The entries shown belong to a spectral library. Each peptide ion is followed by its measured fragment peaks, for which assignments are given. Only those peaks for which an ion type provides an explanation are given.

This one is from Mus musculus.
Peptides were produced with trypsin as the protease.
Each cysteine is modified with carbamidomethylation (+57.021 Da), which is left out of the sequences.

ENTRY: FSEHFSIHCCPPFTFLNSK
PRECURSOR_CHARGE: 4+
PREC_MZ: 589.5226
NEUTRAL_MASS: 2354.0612
m/z (Th)	Abund	ion
110.0716	25.9	imm. H
120.0809	99.2	imm. F
129.1020	13.8	y1-H2O+
133.0433	9.8	imm. C(cam)
147.1129	10.0	y1+
207.1120	10.8	a2+
216.1331	6.7	y2-H2O+
221.1282	20.4	internal-FT-CO
233.1642	7.2	internal-FL-CO
234.1451	23.4	y2+
249.1224	12.8	internal-FT
261.1588	6.5	internal-FL
331.1605	12.6	y3-NH3+
348.1874	40.1	y3+
435.8413	8.2	b10+++
461.2712	52.5	y4+
493.2273	10.0	b8++
501.2050	10.4	b4+
573.2434	15.9	b9++
608.3409	37.2	y5+
653.2602	100.0	b10++
701.7854	20.8	b11++
709.3876	50.6	y6+
848.3883	6.9	b7+
935.4935	8.6	y8-H2O+
985.4523	8.5	b8+
1032.5474	11.0	y9-H2O+
$$$$
Probability correct: 0.99

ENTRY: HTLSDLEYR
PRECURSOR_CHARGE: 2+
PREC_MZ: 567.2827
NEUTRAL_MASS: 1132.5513
m/z (Th)	Abund	ion
102.0554	5.8	imm. E
110.0714	100.0	imm. H
136.0755	37.2	imm. Y
158.0926	4.2	y1-NH3+
175.1189	22.3	y1+
211.1195	7.0	a2+
239.1137	28.9	b2+
321.1562	3.5	y2-NH3+
338.1819	22.9	y2+
554.2577	3.3	b5+
558.2768	44.0	p-H2O++
580.3081	17.4	y4+
695.3369	4.8	y5+
778.3720	4.1	b7-H2O+
782.3642	18.5	y6+
895.4488	44.2	y7+
978.4912	4.1	y8-H2O+
996.4991	41.7	y8+
$$$$
Probability correct: 0.99

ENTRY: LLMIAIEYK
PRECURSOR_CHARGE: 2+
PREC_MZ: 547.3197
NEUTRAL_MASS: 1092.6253
m/z (Th)	Abund	ion
129.1021	44.6	y1-H2O+
130.0863	14.7	y1-NH3+
136.0758	45.1	imm. Y
147.1125	31.4	y1+
199.1803	100.0	a2+
227.1754	44.7	b2+
310.1766	22.2	y2+
421.2054	12.6	y3-H2O+
434.2338	18.0	y7++
439.2213	14.3	y3+
623.3408	27.8	y5+
736.4238	26.2	y6+
867.4603	69.1	y7+
$$$$
Probability correct: 0.99

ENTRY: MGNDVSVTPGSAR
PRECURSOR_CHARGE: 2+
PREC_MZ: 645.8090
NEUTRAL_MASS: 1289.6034
m/z (Th)	Abund	ion
104.0532	9.5	imm. M
175.1189	16.7	y1+
287.0993	7.4	internal-GND
303.1113	8.5	b3+
418.1387	23.3	b4+
487.2621	32.8	y5+
588.3101	36.6	y6+
687.3771	23.3	y7+
774.4098	100.0	y8+
873.4796	21.2	y9+
988.5095	12.1	y10+
$$$$
Probability correct: 0.99